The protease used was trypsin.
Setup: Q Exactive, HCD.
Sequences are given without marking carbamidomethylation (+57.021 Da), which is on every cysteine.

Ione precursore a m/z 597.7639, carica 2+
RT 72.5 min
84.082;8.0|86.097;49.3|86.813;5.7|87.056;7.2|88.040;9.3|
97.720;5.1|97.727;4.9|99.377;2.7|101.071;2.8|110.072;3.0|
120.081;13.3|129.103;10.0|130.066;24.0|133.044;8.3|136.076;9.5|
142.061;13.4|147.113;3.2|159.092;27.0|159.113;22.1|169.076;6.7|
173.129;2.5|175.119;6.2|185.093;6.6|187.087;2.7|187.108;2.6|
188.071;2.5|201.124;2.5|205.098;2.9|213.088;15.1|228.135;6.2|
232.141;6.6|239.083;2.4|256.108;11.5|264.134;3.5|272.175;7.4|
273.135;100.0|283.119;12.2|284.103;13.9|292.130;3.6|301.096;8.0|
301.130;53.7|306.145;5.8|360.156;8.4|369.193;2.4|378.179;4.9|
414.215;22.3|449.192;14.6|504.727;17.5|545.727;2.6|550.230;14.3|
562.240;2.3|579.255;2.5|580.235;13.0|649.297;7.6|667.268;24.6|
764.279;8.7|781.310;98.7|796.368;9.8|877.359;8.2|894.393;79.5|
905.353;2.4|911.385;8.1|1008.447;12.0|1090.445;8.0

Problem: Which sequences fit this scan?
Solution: NWINSMGCGR (0.99)

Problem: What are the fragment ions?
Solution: 86.097 Imm-L/I, 87.056 a1, 133.044 Imm-C(cam), 159.092 Imm-W, 175.119 y1, 228.135 internal-IN, 232.141 y2, 273.135 a2, 283.119 b2-H2O, 284.103 b2-NH3, 301.130 b2, 414.215 b3, 449.192 y4, 580.235 y5, 667.268 y6, 764.279 y7-NH3, 781.310 y7, 894.393 y8

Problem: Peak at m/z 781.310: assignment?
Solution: For m/z 781.310, the assignment is y7: the last 7 residues (NSMGCGR), charge 1+.

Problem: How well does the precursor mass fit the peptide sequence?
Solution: The mass error is +5.2 ppm, as the calculated m/z is 597.7608.

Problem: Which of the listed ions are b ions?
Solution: b2 and b3.

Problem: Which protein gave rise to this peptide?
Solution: Uncharacterized protein (NEMVEDRAFT_v1g167354, A7S7E1), residues 415 to 424.